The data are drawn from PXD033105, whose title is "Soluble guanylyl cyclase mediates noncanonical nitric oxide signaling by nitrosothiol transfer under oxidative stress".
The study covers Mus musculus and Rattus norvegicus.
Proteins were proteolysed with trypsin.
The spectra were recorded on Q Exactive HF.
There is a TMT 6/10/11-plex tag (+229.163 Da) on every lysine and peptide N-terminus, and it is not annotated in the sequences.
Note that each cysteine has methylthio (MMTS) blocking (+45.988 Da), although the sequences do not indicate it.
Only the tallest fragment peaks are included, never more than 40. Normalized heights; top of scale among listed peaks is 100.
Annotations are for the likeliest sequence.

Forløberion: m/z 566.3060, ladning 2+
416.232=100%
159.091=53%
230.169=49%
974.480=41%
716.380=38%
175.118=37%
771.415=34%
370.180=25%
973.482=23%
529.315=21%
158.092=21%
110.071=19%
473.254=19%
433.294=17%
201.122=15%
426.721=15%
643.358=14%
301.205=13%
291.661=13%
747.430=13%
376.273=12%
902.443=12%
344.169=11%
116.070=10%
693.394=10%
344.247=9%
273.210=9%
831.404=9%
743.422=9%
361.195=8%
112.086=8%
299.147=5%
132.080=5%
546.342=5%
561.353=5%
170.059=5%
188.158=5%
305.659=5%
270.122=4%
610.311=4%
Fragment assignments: 416.232 (b2) | 159.091 (W immonium) | 230.169 (whole tag) | 716.380 (y5) | 175.118 (y1) | 771.415 (b5) | 529.315 (b3) | 158.092 (y1-NH3) | 643.358 (b4) | 301.205 (b1) | 344.169 (y2-NH3) | 273.210 (a1) | 831.404 (y6) | 743.422 (a5) | 361.195 (y2) | 112.086 (R-NH3 immonium)
Sequence: ADINQWR
Confidence in the match: 99%
PTMs: only the fixed ones
Molecular formula: C47[13C]4H79N14[15N]O14
Precursor error: -5.4 ppm
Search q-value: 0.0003
Measured neutral mass: 1130.597 Da
Residues whose order the peaks leave open: none